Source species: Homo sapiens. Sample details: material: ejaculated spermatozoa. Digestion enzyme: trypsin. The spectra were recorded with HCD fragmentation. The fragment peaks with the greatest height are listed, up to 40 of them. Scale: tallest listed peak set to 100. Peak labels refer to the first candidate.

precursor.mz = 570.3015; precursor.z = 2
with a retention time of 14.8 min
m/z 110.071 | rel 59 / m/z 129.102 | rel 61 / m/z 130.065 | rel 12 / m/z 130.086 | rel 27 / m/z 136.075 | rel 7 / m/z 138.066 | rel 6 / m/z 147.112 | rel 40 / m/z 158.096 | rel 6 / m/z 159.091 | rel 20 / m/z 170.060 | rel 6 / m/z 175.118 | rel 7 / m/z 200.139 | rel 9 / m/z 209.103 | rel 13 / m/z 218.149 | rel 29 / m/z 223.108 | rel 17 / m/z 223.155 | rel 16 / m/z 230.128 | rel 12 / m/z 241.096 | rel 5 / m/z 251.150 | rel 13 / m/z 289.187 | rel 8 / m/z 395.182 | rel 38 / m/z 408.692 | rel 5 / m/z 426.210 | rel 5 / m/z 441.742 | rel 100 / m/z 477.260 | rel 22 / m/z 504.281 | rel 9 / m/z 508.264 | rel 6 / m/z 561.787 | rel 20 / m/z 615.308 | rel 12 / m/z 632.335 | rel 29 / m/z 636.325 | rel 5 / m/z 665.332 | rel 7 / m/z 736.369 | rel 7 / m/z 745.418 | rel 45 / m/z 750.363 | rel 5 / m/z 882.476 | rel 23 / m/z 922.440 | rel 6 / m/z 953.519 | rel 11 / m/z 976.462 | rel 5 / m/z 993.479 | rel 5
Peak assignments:
441.742 → y8^2
129.102 → y1-H2O
110.071 → immonium H
745.418 → y7
147.112 → y1
395.182 → b3
632.335 → y6
218.149 → y2
130.086 → y1-NH3
882.476 → y8
477.260 → y9^2
159.091 → immonium W
561.787 → p-NH3^2
223.155 → int. HI-CO
209.103 → int. AH
251.150 → int. HI
230.128 → a2
615.308 → y6-NH3
953.519 → y9
504.281 → y5
200.139 → y2-H2O
289.187 → y3
508.264 → b4
922.440 → b8
750.363 → b6
636.325 → b5
976.462 → b9-NH3
993.479 → b9
426.210 → b7^2
Possible sequences:
#1 WAHIQNTAAK: secure
PTMs: none; Share of listed intensity explained: 88%; Cleavages seen: 9 of 9; Protein: Coiled-coil domain-containing protein 42 (CCDC42, Q96M95); Protein positions: 242-251; Protein's organism: Homo sapiens; Precursor neutral mass: 1138.588 Da; Order not shown by the fragments: none